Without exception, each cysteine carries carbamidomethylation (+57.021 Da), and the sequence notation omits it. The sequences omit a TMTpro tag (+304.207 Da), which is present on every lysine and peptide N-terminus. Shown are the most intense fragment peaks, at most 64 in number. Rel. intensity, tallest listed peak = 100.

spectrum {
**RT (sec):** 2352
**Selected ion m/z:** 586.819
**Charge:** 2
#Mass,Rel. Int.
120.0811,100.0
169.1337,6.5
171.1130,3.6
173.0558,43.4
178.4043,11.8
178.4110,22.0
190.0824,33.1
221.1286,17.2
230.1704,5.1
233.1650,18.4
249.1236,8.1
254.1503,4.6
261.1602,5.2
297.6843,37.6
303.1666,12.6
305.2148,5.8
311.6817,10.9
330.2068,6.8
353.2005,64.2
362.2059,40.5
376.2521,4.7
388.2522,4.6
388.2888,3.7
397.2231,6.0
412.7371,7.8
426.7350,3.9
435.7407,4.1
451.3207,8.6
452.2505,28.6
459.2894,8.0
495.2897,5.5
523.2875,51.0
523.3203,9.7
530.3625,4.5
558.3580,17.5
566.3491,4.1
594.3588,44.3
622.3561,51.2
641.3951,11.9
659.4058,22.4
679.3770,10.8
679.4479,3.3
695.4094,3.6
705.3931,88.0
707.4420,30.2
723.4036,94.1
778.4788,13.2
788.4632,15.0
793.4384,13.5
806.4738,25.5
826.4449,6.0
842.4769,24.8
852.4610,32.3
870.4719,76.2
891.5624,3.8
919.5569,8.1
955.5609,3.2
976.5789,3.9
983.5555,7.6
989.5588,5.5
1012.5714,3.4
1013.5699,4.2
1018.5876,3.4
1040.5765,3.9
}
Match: M(+15.99)AVTFIGN [0.99]
Molecular formula: C46[13C]7H86N10[15N]2O15S | Theoretical neutral mass: 1171.6232 Da | Backbone bonds with an ion: 7 of 7 | From protein: Tubulin beta chain (TUBB, P07437) | Location: 363-370 | Species: Homo sapiens
Marked peaks: 120.08 -> Imm-F; 171.11 -> AV internal; 173.06 -> y2-NH3; 190.08 -> y2; 221.13 -> TF-CO internal; 233.17 -> FI-CO internal; 249.12 -> TF internal; 261.16 -> FI internal; 303.17 -> y3; 305.21 -> cleaved tag; 362.21 -> TFI internal; 452.25 -> b1; 459.29 -> b2-CH4SO; 495.29 -> a2; 523.29 -> b2; 558.36 -> b3-CH4SO; 594.36 -> a3; 622.36 -> b3; 659.41 -> b4-CH4SO; 695.41 -> a4; 705.39 -> b4-H2O; 723.40 -> b4; 806.47 -> b5-CH4SO; 842.48 -> a5; 852.46 -> b5-H2O; 870.47 -> b5; 919.56 -> b6-CH4SO; 955.56 -> a6; 976.58 -> b7-CH4SO; 983.56 -> b6; 1040.58 -> b7

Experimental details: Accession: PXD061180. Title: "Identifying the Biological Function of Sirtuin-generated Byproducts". Organism of origin: Homo sapiens. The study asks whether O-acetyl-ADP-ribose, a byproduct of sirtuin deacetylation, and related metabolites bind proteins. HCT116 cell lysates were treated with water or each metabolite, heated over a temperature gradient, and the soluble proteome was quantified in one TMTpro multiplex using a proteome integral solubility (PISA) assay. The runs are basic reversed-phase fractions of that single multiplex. Experimental condition: strain: HCT116; material: cell lysate; extract: soluble fraction after 48-58 °C heat gradient; multiplexed treatments: water control, O-acetyl-ADP-ribose, ADP-ribose, nicotinamide, NAD, AMP (1 mM each). The protein sample was treated with trypsin for digestion. Recorded with HCD fragmentation (instrument: Orbitrap Fusion Lumos).